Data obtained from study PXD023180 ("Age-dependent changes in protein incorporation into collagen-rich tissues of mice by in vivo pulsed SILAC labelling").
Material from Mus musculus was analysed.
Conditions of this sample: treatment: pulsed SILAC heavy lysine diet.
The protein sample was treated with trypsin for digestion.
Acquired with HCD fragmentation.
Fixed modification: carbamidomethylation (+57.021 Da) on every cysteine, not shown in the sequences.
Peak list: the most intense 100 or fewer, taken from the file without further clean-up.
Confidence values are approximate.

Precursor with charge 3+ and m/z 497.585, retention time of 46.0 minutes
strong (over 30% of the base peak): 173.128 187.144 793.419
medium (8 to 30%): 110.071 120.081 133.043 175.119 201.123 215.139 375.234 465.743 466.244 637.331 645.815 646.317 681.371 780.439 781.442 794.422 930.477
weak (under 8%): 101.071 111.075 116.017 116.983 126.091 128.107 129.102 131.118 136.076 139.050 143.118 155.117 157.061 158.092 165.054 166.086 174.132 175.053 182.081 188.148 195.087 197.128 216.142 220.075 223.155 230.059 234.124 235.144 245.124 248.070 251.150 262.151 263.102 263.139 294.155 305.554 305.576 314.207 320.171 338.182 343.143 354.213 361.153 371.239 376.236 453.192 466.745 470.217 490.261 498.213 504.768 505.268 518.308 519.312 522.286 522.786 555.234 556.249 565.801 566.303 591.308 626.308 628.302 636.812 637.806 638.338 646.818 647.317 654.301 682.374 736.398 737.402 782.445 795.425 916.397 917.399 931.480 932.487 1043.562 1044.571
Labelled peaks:
* 110.07 = H immonium
* 111.08 = H immonium isotope
* 120.08 = F immonium
* 133.04 = C(cam) immonium
* 158.09 = y1-NH3
* 173.13 = a2
* 174.13 = a2 isotope
* 175.12 = y1
* 195.09 = int. HG
* 201.12 = b2
* 220.08 = int. CS-CO
* 223.16 = int. LH-CO
* 230.06 = int. CS-H2O
* 245.12 = y2-NH3
* 248.07 = int. CS
* 251.15 = int. LH
* 262.15 = y2
* 263.10 = int. FD
* 294.16 = int. HGV
* 320.17 = int. SLH-H2O
* 338.18 = int. SLH
* 343.14 = b3-H2O
* 361.15 = b3
* 375.23 = y3
* 376.24 = y3 isotope
* 465.74 = y8++
* 466.24 = y8++ isotope
* 466.75 = y8++ 2nd isotope
* 490.26 = y4
* 498.21 = int. CSLH
* 522.29 = y9++
* 522.79 = y9++ isotope
* 565.80 = y10++
* 566.30 = y10++ isotope
* 636.81 = y11-H2O++
* 637.33 = y5
* 638.34 = y5 isotope
* 645.82 = y11++
* 646.32 = y11++ isotope
* 646.82 = y11++ 2nd isotope
* 647.32 = y11++ 3rd isotope
* 736.40 = y6
* 737.40 = y6 isotope
* 793.42 = y7
* 794.42 = y7 isotope
* 795.43 = y7 2nd isotope
* 930.48 = y8
* 931.48 = y8 isotope
* 932.49 = y8 2nd isotope
* 1043.56 = y9
* 1044.57 = y9 isotope
Interpretation: SLCSLHGVFDLSR
How sure: confident, 99%
Next best: none in contention
Modified residues: only the fixed ones
Molecular formula: C64H103N19O20S
Calculated monoisotopic mass: 1489.7347 Da
Backbone bonds with an ion: 11 of 12
Precursor neutral mass: 1489.733 Da
Order not fixed by the main ion series: S1-L2